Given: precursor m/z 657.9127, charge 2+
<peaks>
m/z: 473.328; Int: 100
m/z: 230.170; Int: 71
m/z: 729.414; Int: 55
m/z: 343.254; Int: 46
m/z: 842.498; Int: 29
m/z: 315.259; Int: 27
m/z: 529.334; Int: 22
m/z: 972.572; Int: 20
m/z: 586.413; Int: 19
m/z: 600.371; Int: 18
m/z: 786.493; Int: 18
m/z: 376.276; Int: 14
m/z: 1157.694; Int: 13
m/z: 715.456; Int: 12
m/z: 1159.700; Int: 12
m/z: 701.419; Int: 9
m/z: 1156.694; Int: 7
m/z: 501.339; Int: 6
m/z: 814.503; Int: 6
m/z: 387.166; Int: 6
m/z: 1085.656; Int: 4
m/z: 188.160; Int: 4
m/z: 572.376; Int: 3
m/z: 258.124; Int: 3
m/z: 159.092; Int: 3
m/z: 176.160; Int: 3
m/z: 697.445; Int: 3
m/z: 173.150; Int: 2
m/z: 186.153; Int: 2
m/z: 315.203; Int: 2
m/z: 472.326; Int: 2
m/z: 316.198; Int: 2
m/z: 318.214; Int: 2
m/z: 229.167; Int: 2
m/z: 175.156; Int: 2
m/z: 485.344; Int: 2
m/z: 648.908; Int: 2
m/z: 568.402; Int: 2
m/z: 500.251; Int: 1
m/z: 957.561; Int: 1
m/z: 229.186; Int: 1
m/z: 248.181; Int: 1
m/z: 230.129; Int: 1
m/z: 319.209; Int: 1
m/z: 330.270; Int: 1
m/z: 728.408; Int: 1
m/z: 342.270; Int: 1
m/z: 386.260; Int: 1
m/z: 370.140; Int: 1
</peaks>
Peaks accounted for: [(159.092, "Imm-W"), (230.129, "WA-CO internal"), (230.170, "whole tag"), (258.124, "WA internal"), (315.259, "a1"), (343.254, "b1"), (376.276, "y1"), (387.166, "WAE internal"), (473.328, "y2"), (500.251, "WAEL internal"), (501.339, "a2"), (529.334, "b2"), (568.402, "y3-H2O"), (572.376, "a3"), (586.413, "y3"), (600.371, "b3"), (648.908, "precursor-H2O++"), (697.445, "y4-H2O"), (701.419, "a4"), (715.456, "y4"), (729.414, "b4"), (786.493, "y5"), (814.503, "a5"), (842.498, "b5"), (972.572, "y6")]
Best match: (+229.16)-LWAELPK(+229.16)
How sure: 99%
Modifications: a TMT 6/10/11-plex tag on the N-terminus and a TMT 6/10/11-plex tag on K7
Error: -0.3 ppm
Matched intensity: 87%
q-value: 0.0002
Protein: Titin (sls, Q9I7U4)
Location: 18127-18133
Measured neutral mass: 1313.811 Da
Residues the ladder does not order: none

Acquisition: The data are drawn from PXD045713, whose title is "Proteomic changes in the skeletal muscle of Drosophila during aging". The sample was prepared from Drosophila melanogaster. Conditions of this sample: run type: fraction series; strain: w1118; material: thorax (skeletal muscle), male; mixed conditions: age 1 week and 8 weeks; fraction: 9. The proteins underwent trypsin digestion. MS instrument: Orbitrap Fusion | fragmentation: HCD.